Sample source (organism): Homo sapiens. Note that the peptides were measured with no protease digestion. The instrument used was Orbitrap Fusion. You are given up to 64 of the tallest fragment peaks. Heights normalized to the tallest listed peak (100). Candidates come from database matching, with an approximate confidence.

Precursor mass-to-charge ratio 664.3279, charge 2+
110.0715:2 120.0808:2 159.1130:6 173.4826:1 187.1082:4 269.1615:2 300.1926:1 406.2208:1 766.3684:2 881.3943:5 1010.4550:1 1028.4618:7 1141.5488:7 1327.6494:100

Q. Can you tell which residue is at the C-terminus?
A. Leucine or isoleucine, i.e. L/I.

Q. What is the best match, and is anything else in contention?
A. {"SVLFDTMQHHL": "confident, 99%"}

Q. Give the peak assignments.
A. immonium H at 110.07, immonium F at 120.08, a2 at 159.11, b2 at 187.11, y2 at 269.16, b3 at 300.19, y3 at 406.22, y6 at 766.37, y7 at 881.39, y8-H2O at 1010.46, y8 at 1028.46, y9 at 1141.55, precursor at 1327.65

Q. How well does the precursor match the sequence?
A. From the calculated m/z, 664.3268, an error of +1.6 ppm follows.

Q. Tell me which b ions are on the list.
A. b2 and b3.